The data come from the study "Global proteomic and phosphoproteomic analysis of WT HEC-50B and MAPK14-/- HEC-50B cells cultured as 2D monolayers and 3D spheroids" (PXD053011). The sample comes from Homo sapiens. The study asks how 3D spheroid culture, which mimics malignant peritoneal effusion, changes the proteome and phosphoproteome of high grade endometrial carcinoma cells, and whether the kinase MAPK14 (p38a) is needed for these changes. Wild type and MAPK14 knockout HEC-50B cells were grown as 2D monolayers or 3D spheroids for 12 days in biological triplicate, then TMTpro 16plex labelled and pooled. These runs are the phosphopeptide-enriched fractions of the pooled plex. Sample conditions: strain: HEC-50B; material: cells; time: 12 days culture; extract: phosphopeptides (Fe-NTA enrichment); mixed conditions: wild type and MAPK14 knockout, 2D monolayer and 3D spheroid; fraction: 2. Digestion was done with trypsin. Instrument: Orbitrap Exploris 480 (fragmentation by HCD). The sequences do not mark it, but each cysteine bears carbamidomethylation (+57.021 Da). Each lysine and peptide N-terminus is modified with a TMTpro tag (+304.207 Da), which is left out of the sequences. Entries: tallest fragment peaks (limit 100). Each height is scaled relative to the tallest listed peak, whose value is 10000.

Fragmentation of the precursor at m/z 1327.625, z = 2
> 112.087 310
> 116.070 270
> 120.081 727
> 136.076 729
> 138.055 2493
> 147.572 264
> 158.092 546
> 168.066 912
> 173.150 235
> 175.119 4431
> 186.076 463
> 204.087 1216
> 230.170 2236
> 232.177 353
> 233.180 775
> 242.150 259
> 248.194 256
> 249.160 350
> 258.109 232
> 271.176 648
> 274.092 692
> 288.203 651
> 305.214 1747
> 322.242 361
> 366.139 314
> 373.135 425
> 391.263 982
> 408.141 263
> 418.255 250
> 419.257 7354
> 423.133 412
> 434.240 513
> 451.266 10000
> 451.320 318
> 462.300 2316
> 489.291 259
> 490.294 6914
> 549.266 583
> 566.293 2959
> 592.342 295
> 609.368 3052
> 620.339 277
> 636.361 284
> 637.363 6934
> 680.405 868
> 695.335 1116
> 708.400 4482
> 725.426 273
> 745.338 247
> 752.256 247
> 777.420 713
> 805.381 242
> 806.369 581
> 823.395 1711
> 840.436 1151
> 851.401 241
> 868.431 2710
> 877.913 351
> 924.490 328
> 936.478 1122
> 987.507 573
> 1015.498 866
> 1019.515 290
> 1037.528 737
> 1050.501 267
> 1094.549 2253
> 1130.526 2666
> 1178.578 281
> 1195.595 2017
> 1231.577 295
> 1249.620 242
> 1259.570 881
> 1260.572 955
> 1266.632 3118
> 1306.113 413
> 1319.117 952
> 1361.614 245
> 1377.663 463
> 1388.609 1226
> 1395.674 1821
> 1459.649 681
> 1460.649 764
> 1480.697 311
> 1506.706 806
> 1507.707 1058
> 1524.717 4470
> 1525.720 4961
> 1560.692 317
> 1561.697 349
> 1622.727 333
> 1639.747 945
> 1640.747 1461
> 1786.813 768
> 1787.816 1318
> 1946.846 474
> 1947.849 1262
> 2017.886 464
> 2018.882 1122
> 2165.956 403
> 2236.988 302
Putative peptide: NAFACFDEEATGTIQEDYLR 99%
Mods: only the fixed ones; Theoretical neutral mass: 2653.2291 Da; Cleavages seen: 19 of 19; Neutral mass: 2653.235 Da; Stretches of unproven order: none
Marked peaks: 112.087 immonium R-NH3, 120.081 immonium F, 136.076 immonium Y, 158.092 y1-NH3+, 175.119 y1+, 242.150 int. IQ, 258.109 int. QE, 271.176 y2-NH3+, 288.203 y2+, 305.214 intact tag, 373.135 int. QED, 391.263 a1+, 408.141 int. EDY, 419.257 b1+, 423.133 int. CFD, 434.240 y3-NH3+, 451.266 y3+, 462.300 a2+, 490.294 b2+, 549.266 y4-NH3+, 566.293 y4+, 609.368 a3+, 620.339 b3-NH3+, 637.363 b3+, 680.405 a4+, 695.335 y5+, 708.400 b4+, 805.381 y6-H2O+, 806.369 y6-NH3+, 823.395 y6+, 840.436 a5+, 851.401 b5-NH3+, 868.431 b5+, 936.478 y7+, 987.507 a6+, 1015.498 b6+, 1019.515 y8-H2O+, 1037.528 y8+, 1094.549 y9+, 1130.526 b7+, 1178.578 y10-NH3+, 1195.595 y10+, 1231.577 a8+, 1259.570 b8+, 1260.572 b8+ 13C, 1266.632 y11+, 1319.117 precursor-NH3++, 1377.663 y12-H2O+, 1388.609 b9+, 1395.674 y12+, 1459.649 b10+, 1460.649 b10+ 13C, 1506.706 y13-H2O+, 1507.707 y13-H2O+ 13C, 1524.717 y13+, 1525.720 y13+ 13C, 1560.692 b11+, 1561.697 b11+ 13C, 1622.727 y14-NH3+, 1639.747 y14+, 1640.747 y14+ 13C, 1786.813 y15+, 1787.816 y15+ 13C, 1946.846 y16+, 2017.886 y17+